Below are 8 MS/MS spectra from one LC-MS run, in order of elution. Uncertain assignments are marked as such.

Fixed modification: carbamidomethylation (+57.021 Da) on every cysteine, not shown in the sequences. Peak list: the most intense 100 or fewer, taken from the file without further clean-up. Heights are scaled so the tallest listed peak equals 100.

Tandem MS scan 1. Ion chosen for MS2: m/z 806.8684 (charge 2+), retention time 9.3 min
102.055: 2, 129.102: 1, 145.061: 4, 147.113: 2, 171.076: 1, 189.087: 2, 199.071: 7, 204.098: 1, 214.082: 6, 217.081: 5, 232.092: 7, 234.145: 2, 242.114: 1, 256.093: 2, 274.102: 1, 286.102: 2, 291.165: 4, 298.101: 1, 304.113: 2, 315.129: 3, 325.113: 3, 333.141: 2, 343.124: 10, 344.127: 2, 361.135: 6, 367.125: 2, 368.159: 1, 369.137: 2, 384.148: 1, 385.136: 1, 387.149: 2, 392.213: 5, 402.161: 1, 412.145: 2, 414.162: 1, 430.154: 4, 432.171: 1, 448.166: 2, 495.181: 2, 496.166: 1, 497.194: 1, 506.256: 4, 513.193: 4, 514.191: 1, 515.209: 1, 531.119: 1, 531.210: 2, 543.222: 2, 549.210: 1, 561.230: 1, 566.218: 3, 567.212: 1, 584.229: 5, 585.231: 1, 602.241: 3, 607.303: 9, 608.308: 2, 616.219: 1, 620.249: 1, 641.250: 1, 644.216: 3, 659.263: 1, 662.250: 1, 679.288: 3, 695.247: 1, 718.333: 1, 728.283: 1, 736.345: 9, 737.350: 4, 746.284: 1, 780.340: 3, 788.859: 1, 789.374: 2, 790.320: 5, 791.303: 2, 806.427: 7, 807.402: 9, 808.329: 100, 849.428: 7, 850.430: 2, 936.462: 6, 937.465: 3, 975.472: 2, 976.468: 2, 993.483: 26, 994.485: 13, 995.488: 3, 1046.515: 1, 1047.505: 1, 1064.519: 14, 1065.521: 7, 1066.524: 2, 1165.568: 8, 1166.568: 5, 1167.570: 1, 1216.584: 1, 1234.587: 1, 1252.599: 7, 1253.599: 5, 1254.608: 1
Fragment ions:
147.11 y1
234.15 y2
291.17 y3
392.21 y4
506.26 y5
607.30 y6
736.35 y7
849.43 y8
936.46 y9
993.48 y10
1064.52 y11
1165.57 y12
1252.60 y13
145.06 b2
232.09 b3
361.14 b4
448.17 b5
549.21 b6
620.25 b7
129.10 y1-H2O
718.33 y7-H2O
975.47 y10-H2O
1046.52 y11-H2O
1234.59 y13-H2O
214.08 b3-H2O
343.12 b4-H2O
430.15 b5-H2O
602.24 b7-H2O
659.26 b8-H2O
204.10 a3
333.14 a4
171.08 int ST-H2O
189.09 int ST
199.07 int SE-H2O
217.08 int SE
256.09 int GSE-H2O
274.10 int GSE
286.10 int SES-H2O
304.11 int SES
102.06 immonium E
344.13 b4-H2O iso1
608.31 y6 iso1
737.35 y7 iso1
850.43 y8 iso1
937.47 y9 iso1
976.47 y10-H2O iso1
994.49 y10 iso1
995.49 y10 iso2
1065.52 y11 iso1
1066.52 y11 iso2
1166.57 y12 iso1
1167.57 y12 iso2
1253.60 y13 iso1
1254.61 y13 iso2
Top candidate: SGSESTAGSIETNTGSK (99%)
Chemical formula: C62H105N19O31; Calculated mass: 1611.7224 Da

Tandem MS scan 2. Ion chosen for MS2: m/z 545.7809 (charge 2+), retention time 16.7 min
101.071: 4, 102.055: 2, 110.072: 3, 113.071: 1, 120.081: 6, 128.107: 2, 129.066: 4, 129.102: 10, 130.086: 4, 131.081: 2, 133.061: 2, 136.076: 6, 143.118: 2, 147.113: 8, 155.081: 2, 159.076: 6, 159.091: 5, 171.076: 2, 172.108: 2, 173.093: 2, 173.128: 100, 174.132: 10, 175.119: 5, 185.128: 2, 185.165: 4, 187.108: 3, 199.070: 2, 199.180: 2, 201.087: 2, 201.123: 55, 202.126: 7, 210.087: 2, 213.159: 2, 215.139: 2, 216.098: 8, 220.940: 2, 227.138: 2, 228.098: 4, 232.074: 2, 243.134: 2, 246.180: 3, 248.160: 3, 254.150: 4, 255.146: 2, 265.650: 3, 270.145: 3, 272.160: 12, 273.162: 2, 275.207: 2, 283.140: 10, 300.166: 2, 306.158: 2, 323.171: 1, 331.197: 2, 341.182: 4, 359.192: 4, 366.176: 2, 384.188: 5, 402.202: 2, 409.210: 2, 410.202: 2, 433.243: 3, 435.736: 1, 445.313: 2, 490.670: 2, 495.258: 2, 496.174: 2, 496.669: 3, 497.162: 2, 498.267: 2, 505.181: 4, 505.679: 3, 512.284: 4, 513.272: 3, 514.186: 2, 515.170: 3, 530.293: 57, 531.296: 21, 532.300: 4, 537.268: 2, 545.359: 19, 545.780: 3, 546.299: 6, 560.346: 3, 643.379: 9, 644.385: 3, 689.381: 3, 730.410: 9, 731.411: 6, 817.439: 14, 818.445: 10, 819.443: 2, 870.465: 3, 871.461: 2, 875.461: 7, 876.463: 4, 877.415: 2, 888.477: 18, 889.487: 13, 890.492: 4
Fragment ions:
147.11 y1
275.21 y2
445.31 y4
689.38 y6
875.46 y7
495.26 y8++
216.10 b2
129.10 y1-H2O
130.09 y1-NH3
272.16 y5-NH3++
199.07 b2-NH3
537.27 precursor-NH3++
545.78 precursor++
102.06 immonium E
159.09 immonium W
876.46 y7 iso1
Top candidate: TNWEDGLKK (90%)
Chemical formula: C48H75N13O16; Calculated mass: 1089.5455 Da

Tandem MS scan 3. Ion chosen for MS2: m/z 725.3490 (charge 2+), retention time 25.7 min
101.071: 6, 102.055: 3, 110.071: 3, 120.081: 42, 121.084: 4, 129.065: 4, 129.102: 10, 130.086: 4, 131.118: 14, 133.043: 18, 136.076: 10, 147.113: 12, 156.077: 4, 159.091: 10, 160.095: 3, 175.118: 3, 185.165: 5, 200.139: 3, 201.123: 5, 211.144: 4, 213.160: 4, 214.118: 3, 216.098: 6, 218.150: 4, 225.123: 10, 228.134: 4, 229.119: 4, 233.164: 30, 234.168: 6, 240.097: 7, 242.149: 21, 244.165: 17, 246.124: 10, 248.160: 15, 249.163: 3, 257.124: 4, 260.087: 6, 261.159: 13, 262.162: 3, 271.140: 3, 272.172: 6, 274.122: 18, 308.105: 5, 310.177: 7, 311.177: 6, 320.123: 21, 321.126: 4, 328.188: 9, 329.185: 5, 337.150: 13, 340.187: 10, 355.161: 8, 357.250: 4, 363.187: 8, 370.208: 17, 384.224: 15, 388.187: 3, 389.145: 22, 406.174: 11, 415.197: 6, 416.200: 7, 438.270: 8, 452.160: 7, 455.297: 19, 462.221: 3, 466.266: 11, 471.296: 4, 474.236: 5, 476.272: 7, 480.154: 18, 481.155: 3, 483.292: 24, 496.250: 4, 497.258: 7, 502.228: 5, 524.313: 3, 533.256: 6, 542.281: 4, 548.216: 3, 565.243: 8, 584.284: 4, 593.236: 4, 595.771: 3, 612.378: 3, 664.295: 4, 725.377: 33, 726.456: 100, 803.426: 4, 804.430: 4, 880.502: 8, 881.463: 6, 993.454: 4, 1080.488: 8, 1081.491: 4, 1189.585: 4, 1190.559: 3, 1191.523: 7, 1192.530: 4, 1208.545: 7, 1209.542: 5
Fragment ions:
147.11 y1
218.15 y2
462.22 y4
533.26 y5
664.30 y6
993.45 y9
1080.49 y10
1208.55 y11
242.15 b2
370.21 b3
129.10 y1-H2O
130.09 y1-NH3
200.14 y2-H2O
201.12 y2-NH3
329.19 y3-H2O
1191.52 y11-NH3
595.77 y11-H2O++
225.12 b2-NH3
101.07 immonium Q
102.06 immonium E
1081.49 y10 iso1
1192.53 y11-NH3 iso1
1209.54 y11 iso1
Top candidate: LQQSLSEMADEAK (99%)
Chemical formula: C59H100N16O24S; Calculated mass: 1448.6817 Da

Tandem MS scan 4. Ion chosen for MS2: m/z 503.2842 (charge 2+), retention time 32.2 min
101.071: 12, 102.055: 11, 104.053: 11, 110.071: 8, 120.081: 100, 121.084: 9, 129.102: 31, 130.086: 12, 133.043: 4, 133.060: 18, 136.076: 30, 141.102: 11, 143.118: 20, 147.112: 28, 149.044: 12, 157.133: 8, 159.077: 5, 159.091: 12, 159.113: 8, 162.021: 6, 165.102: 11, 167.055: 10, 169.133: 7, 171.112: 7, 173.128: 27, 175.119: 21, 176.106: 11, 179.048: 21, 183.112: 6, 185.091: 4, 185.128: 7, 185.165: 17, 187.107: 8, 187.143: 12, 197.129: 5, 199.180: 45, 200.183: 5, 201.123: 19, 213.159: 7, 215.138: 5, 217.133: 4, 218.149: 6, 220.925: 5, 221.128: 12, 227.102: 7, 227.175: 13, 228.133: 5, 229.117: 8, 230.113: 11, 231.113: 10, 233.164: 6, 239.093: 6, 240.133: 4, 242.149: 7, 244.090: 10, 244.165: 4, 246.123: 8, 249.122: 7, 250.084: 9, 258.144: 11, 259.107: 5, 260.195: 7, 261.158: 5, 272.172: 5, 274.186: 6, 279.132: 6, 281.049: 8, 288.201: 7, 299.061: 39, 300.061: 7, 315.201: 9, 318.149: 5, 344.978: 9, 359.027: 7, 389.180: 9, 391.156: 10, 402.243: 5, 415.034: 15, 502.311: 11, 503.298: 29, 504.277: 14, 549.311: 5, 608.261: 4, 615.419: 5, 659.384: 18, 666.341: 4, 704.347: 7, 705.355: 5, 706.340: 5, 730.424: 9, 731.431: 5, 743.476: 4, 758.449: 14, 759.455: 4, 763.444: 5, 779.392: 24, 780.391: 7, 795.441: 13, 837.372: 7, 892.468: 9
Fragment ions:
147.11 y1
779.39 y6
892.47 y7
227.18 b2
129.10 y1-H2O
130.09 y1-NH3
258.14 y2-H2O
199.18 a2
102.06 immonium E
120.08 immonium F
121.08 immonium F iso1
200.18 a2 iso1
780.39 y6 iso1
Top candidate: LLNEFIEK (50%) or ILNEFIEK (50%)

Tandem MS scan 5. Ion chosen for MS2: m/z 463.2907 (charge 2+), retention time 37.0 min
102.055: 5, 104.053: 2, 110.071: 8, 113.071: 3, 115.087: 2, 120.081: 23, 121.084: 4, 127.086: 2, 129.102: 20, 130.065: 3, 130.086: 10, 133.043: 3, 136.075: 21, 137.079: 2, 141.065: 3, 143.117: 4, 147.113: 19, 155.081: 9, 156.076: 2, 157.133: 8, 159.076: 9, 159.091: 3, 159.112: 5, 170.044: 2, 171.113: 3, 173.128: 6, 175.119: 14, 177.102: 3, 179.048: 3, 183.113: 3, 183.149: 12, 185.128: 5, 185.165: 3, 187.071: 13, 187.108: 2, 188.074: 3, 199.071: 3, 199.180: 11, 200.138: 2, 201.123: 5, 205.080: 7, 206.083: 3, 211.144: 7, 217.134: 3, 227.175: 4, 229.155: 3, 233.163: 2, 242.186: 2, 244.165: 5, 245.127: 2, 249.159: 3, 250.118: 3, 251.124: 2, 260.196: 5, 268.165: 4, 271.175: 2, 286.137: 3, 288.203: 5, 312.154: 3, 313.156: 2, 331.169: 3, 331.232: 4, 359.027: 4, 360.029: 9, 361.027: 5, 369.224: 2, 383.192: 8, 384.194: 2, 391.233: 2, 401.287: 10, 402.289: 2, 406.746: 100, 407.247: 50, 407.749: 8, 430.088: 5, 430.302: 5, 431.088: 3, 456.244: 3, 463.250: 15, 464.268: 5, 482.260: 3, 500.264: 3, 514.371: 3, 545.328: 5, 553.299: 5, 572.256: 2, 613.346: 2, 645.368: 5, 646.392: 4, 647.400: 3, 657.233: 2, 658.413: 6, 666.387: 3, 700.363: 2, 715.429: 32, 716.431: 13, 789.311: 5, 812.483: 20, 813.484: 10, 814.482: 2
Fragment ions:
147.11 y1
260.20 y2
331.23 y3
430.30 y4
545.33 y5
658.41 y6
715.43 y7
812.48 y8
406.75 y8++
211.14 b2
268.17 b3
666.39 b7
129.10 y1-H2O
130.09 y1-NH3
242.19 y2-H2O
183.15 a2
286.14 int GID
383.19 int PGID
482.26 int PGIDV
553.30 int PGIDVA
384.19 int PGID iso1
407.25 y8++ iso1
407.75 y8++ iso2
716.43 y7 iso1
813.48 y8 iso1
814.48 y8 iso2
Top candidate: IPGIDVALK (99%)
Chemical formula: C43H76N10O12; Calculated mass: 924.5644 Da

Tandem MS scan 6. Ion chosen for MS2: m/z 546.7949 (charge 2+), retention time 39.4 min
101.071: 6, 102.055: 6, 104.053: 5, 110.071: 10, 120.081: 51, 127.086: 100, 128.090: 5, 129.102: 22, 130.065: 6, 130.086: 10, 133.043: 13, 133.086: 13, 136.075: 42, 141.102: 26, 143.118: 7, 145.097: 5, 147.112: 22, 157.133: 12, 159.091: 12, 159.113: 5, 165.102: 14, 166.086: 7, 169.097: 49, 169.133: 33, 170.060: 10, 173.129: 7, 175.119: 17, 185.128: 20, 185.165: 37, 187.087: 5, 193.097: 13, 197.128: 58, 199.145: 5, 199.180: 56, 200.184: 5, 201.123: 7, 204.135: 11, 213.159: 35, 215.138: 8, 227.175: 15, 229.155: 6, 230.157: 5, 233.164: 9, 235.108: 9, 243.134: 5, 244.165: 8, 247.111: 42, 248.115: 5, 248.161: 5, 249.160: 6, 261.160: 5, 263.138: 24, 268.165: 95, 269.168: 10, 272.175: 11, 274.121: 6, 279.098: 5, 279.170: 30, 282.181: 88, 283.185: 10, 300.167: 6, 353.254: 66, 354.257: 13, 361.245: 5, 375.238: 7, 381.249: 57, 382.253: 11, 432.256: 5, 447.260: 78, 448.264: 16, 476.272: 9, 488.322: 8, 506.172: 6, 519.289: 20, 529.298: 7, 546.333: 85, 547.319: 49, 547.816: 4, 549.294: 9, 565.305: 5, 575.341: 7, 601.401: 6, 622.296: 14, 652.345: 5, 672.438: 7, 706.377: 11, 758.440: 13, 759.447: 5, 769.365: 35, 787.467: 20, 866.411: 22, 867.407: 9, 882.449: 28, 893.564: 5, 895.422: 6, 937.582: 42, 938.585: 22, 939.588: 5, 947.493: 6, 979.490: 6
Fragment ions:
147.11 y1
248.16 y2
361.25 y3
476.27 y4
575.34 y5
706.38 y6
866.41 y7
979.49 y8
227.18 b2
129.10 y1-H2O
130.09 y1-NH3
279.17 y5-H2O++
199.18 a2
104.05 immonium M
133.04 immonium C(cam)
200.18 a2 iso1
867.41 y7 iso1
Top candidate: LLCMVDLTK (90%)
Chemical formula: C47H85N11O14S2; Calculated mass: 1091.5719 Da
Likely interfering peptide: FCDALISIR [z=2] - y1 175.12, y3 375.24, y4 488.32, y5 601.40, y6 672.44, y7 787.47, y8 947.49

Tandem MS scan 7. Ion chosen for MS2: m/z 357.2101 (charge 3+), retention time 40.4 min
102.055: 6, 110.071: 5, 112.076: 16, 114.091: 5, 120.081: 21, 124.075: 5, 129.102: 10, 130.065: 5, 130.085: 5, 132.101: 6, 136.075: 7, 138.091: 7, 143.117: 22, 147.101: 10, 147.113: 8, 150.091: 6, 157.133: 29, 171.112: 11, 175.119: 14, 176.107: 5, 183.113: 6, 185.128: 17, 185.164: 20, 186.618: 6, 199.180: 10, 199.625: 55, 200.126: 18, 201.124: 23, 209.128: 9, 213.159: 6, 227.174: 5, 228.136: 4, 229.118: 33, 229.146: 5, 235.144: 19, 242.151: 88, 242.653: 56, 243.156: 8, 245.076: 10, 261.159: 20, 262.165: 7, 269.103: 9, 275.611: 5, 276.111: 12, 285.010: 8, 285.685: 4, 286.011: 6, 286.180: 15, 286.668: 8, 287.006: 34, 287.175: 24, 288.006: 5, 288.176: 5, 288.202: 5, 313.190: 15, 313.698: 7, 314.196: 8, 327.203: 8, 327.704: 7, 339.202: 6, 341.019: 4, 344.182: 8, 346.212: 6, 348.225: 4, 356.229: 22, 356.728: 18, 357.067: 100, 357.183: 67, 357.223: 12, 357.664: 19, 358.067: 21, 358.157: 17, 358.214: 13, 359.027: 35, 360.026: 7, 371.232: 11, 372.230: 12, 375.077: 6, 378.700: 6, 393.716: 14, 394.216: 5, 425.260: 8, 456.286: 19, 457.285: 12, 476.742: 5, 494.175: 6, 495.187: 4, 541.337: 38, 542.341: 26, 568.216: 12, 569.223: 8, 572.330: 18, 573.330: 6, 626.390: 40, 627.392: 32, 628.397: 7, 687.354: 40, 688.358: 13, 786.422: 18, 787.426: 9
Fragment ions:
175.12 y1
288.20 y2
425.26 y3
572.33 y4
286.67 y4++
687.35 y5
344.18 y5++
786.42 y6
393.72 y6++
171.11 b2
143.12 a2
110.07 immonium H
120.08 immonium F
394.22 y6++ iso1
573.33 y4 iso1
688.36 y5 iso1
787.43 y6 iso1
Top candidate: VALVDFHLR (99%)
Chemical formula: C50H80N14O12; Calculated mass: 1068.6080 Da

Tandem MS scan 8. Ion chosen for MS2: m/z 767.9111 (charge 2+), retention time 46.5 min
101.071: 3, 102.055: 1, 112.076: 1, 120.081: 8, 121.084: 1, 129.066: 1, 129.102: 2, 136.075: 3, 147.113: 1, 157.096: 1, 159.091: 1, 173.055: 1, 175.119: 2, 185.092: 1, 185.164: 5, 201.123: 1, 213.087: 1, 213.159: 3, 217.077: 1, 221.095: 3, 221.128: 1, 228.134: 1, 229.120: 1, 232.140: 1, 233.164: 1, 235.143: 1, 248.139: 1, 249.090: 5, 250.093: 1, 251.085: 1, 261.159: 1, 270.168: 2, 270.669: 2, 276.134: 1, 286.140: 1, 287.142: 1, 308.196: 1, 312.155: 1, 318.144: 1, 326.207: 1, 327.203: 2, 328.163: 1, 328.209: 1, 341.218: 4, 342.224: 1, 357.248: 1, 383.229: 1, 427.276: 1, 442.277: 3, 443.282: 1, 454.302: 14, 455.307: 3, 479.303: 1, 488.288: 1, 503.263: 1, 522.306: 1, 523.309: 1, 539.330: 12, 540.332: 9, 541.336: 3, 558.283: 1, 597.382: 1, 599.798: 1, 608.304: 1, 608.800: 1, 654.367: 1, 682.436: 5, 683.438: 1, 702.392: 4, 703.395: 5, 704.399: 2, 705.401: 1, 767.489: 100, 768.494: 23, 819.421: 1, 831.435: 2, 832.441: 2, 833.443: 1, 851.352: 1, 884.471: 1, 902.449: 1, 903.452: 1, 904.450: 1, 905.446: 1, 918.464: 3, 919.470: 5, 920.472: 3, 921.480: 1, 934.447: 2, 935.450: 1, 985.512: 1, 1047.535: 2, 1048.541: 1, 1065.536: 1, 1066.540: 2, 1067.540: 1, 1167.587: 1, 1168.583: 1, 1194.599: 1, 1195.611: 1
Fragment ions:
147.11 y1
357.25 y3
454.30 y4
819.42 y7
934.45 y8
1047.54 y9
1194.60 y10
213.16 b2
341.22 b3
488.29 b4
129.10 y1-H2O
185.16 a2
308.20 int PPL
101.07 immonium Q
120.08 immonium F
136.08 immonium Y
121.08 immonium F iso1
342.22 b3 iso1
455.31 y4 iso1
935.45 y8 iso1
1048.54 y9 iso1
1195.61 y10 iso1
Top candidate: LVQFIDSYDPPLK (99%)
Chemical formula: C73H111N15O21; Calculated mass: 1533.8079 Da

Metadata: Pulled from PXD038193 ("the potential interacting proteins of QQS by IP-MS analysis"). Taxonomy: Arabidopsis thaliana. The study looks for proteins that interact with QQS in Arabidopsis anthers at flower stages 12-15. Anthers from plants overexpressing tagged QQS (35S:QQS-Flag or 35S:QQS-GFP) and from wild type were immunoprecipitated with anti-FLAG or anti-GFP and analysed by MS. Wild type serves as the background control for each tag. Sample details: material: anthers; time: flower stage 12-15; genotype: QQS overexpression (35S:QQS-GFP); extract: anti-GFP immunoprecipitation. The enzyme used for digestion was trypsin. MS/MS on LTQ, fragmentation by HCD.